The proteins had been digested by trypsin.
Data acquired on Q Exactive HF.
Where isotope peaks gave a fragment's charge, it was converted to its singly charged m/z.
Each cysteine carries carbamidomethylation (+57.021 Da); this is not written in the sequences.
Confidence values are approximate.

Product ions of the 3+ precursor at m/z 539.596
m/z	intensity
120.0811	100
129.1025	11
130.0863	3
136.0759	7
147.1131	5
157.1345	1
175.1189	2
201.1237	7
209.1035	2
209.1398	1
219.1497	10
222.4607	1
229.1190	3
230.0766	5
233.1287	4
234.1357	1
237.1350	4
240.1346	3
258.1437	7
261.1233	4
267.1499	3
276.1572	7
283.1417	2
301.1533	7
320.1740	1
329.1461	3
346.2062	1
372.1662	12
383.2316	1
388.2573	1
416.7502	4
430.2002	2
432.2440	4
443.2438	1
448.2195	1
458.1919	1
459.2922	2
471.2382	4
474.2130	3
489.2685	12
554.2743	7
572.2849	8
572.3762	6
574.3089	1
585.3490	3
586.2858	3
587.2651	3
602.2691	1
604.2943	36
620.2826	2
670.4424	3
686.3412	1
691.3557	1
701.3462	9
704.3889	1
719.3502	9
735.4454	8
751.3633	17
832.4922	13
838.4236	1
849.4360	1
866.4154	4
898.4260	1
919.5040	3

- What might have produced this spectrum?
  YAHVTFFFN(deam)GGVEK
Match confidence: very strong, 99%

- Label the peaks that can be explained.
  147.1131,y1
276.1572,y2
432.2440,y4
489.2685,y5
604.2943,y6
751.3633,y7
898.4260,y8
372.1662,b3
471.2382,b4
572.2849,b5
719.3502,b6
866.4154,b7
129.1025,y1-18
130.0863,y1-17
258.1437,y2-18
586.2858,y6-18
587.2651,y6-17
554.2743,b5-18
701.3462,b6-18
443.2438,a4
691.3557,a6
838.4236,a7
201.1237,internal-VT
209.1035,internal-AH
209.1398,internal-HV-28
229.1190,internal-VE
230.0766,internal-N(deam)GG
237.1350,internal-HV
329.1461,internal-N(deam)GGV
120.0811,immonium F
136.0759,immonium Y

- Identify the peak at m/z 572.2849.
  The annotation at m/z 572.2849 is b5, which stands for the first 5 residues (YAHVT), charge 1+.

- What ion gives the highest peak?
  The ion observed at m/z 120.0811 is immonium F. It represents the immonium ion of phenylalanine.

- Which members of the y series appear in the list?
  y1, y2, y4, y5, y6, y7 and y8.

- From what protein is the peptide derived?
  2,3-bisphosphoglycerate-independent phosphoglycerate mutase (BJF96_g4189, A0A2J8C680), residues 342 to 355.